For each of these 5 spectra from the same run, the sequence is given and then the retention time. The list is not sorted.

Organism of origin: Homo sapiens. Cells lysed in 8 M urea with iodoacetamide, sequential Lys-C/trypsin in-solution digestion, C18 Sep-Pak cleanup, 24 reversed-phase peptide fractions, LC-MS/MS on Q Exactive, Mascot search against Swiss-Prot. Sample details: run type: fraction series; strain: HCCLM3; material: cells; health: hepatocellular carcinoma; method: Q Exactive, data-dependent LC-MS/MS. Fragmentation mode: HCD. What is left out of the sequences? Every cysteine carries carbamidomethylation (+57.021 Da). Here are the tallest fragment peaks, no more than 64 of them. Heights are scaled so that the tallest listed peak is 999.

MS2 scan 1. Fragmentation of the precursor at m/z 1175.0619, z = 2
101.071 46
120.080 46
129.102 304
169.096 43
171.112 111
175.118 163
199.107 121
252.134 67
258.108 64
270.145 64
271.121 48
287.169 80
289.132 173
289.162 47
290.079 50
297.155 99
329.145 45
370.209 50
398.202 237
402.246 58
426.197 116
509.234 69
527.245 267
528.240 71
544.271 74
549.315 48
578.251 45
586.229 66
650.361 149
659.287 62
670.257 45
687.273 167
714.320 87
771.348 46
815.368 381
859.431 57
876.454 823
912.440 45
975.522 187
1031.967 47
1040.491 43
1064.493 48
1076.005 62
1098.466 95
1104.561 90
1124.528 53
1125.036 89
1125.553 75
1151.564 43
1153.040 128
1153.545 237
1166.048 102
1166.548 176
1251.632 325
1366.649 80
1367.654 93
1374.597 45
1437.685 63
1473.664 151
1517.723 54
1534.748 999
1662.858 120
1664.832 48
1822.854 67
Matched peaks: 175.12 -> y1 +R, 289.16 -> y2 +N, 402.25 -> y3 +L, 549.32 -> y4 +F, 650.36 -> y5 +T, 876.45 -> y7 +PE, 975.52 -> y8 +V, 1104.56 -> y9 +E, 1251.63 -> y10 +F, 1366.65 -> y11 +D, 1437.69 -> y12 +A, 1534.75 -> y13 +P, 1662.86 -> y14 +K, 1822.85 -> y15 +C, 1040.49 -> y17++ +QE, 1076.01 -> y18++ +A, 1124.53 -> y19++ +P, 199.11 -> b2 +TP, 270.15 -> b3 +A, 398.20 -> b4 +Q, 527.25 -> b5 +E, 687.27 -> b6 +C, 815.37 -> b7 +K, 1374.60 -> b12, 1473.66 -> b13 +V, 859.43 -> y7-NH3, 1517.72 -> y13-NH3, 1031.97 -> y17-NH3++, 252.13 -> b3-H2O, 509.23 -> b5-H2O, 670.26 -> b6-NH3, 171.11 -> a2, 370.21 -> a4, 1166.05 -> precursor-H2O++, 1166.55 -> precursor-NH3++, 169.10 -> internal-PA, 258.11 -> internal-QE, 289.13 -> internal-CK, 290.08 -> internal-EC, 297.16 -> internal-PAQ, 329.15 -> internal-AQE, 426.20 -> internal-PAQE, 586.23 -> internal-PAQEC, 714.32 -> internal-PAQECK, 101.07 -> imm(Q), 120.08 -> imm(F), 1125.04 -> y19++ isotope, 1367.65 -> y11 isotope
Top hit: TPAQECKPADFEVPETFLNR [very strong]
Elution time: 40.8 minutes

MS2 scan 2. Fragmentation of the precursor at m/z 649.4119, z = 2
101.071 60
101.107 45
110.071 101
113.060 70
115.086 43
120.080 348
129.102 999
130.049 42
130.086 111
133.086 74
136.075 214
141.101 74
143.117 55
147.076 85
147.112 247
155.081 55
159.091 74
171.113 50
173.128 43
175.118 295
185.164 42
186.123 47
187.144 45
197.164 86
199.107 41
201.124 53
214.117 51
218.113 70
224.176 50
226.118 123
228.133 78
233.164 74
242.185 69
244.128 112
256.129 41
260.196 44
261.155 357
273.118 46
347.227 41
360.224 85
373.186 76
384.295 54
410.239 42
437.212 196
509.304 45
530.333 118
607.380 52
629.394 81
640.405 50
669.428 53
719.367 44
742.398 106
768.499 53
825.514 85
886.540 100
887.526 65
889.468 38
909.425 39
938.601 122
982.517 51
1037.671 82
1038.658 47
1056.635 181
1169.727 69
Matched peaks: 147.11 -> y1 +K, 261.16 -> y2 +N, 360.22 -> y3 +V, 530.33 -> y5 +GL, 629.39 -> y6 +V, 886.54 -> y9 +GTV, 1056.64 -> y11 +GL, 1169.73 -> y12 +L, 242.19 -> b2 +KL, 669.43 -> b7, 768.50 -> b8 +V, 825.51 -> b9 +G, 938.60 -> b10 +L, 1037.67 -> b11 +V, 129.10 -> y1-H2O, 130.09 -> y1-NH3, 244.13 -> y2-NH3, 224.18 -> b2-H2O, 101.11 -> a1, 640.41 -> precursor-H2O++, 228.13 -> internal-GLG
Top hit: KLGLGTVVGLVNK [very strong]
Elution time: 39.9 minutes

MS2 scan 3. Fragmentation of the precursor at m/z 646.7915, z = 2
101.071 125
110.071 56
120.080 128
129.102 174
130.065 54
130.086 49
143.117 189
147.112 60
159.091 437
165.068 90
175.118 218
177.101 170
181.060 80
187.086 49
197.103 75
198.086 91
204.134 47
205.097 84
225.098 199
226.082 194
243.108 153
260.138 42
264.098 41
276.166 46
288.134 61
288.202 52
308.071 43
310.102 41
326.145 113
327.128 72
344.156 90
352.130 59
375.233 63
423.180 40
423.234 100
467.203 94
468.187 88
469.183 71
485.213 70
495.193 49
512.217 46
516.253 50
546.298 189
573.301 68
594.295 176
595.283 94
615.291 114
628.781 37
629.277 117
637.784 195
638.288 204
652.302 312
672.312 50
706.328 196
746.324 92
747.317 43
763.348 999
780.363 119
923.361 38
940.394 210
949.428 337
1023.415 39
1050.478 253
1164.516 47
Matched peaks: 175.12 -> y1 +R, 288.20 -> y2 +L, 375.23 -> y3 +S, 546.30 -> y5 +GN, 706.33 -> y6 +C, 763.35 -> y7 +G, 949.43 -> y8 +W, 1050.48 -> y9 +T, 1164.52 -> y10 +N, 243.11 -> b2 +QN, 344.16 -> b3 +T, 746.32 -> y7-NH3, 225.10 -> b2-H2O, 226.08 -> b2-NH3, 326.15 -> b3-H2O, 327.13 -> b3-NH3, 101.07 -> a1, 637.78 -> precursor-H2O++, 260.14 -> internal-TW-CO, 288.13 -> internal-TW, 159.09 -> imm(W), 638.29 -> precursor-H2O++ isotope
Top hit: QNTWGCGNSLR [very strong]
Likely co-fragmented peptide: GFM(ox)CQGGDFTR, charge 2, m/z 646.26; its peaks: 205.10 -> b2, 276.17 -> y2, 352.13 -> b3, 423.23 -> y3, 595.28 -> y5, 652.30 -> y6, 780.36 -> y7, 940.39 -> y8
Elution time: 24.3 minutes

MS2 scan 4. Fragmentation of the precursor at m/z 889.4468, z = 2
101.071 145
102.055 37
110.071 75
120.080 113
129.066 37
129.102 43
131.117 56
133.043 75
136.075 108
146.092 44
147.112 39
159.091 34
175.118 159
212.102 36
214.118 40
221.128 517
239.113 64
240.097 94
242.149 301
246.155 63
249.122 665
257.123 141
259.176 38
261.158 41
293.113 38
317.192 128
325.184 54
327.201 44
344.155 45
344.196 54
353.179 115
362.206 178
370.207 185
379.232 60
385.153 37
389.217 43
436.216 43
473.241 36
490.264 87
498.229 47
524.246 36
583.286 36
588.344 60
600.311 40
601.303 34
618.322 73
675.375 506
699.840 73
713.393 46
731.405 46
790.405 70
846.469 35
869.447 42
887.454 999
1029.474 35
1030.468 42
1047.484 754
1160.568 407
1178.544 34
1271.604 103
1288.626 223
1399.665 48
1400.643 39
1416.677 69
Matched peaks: 175.12 -> y1 +R, 246.16 -> y2 +A, 317.19 -> y3 +A, 588.34 -> y6 +GTI, 675.38 -> y7 +S, 790.41 -> y8 +D, 887.45 -> y9 +P, 1047.48 -> y10 +C, 524.25 -> y10++, 1160.57 -> y11 +L, 1288.63 -> y12 +Q, 1416.68 -> y13 +Q, 249.12 -> b2 +TF, 362.21 -> b3 +L, 490.26 -> b4 +Q, 618.32 -> b5 +Q, 731.41 -> b6 +L, 869.45 -> y9-H2O, 1029.47 -> y10-H2O, 1271.60 -> y12-NH3, 1399.67 -> y13-NH3, 699.84 -> y13-H2O++, 344.20 -> b3-H2O, 473.24 -> b4-NH3, 600.31 -> b5-H2O, 713.39 -> b6-H2O, 221.13 -> a2, 242.15 -> internal-LQ, 257.12 -> internal-QQ, 261.16 -> internal-FL, 370.21 -> internal-LQQ, 389.22 -> internal-FLQ, 101.07 -> imm(Q), 120.08 -> imm(F), 133.04 -> imm(C(cam)), 1030.47 -> y10-H2O isotope
Top hit: TFLQQLCPDSGTIAAR [very strong]
Elution time: 40.5 minutes

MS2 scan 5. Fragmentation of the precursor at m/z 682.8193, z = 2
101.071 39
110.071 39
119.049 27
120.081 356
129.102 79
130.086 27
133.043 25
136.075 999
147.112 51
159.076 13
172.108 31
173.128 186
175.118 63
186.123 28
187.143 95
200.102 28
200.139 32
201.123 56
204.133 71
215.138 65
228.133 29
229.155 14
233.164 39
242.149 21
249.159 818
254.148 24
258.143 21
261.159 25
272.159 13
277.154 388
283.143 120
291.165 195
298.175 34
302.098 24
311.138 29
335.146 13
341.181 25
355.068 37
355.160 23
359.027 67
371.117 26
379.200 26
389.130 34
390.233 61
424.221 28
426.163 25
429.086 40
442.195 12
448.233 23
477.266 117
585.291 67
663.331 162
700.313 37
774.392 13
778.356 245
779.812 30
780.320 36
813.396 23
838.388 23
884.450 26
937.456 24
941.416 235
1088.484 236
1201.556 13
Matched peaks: 147.11 -> y1 +K, 204.13 -> y2 +G, 291.17 -> y3 +S, 390.23 -> y4 +V, 477.27 -> y5 +S, 663.33 -> y7 +GE, 778.36 -> y8 +D, 941.42 -> y9 +Y, 1088.48 -> y10 +F, 277.15 -> b2 +YL, 424.22 -> b3 +F, 129.10 -> y1-H2O, 130.09 -> y1-NH3, 186.12 -> y2-H2O, 249.16 -> a2, 233.16 -> internal-LF-CO, 261.16 -> internal-LF, 283.14 -> internal-FY-CO, 302.10 -> internal-DGE, 311.14 -> internal-FY, 389.13 -> internal-DGES, 426.16 -> internal-FYD, 120.08 -> imm(F), 136.08 -> imm(Y)
Top hit: YLFYDGESVSGK [very strong]
Elution time: 34.2 minutes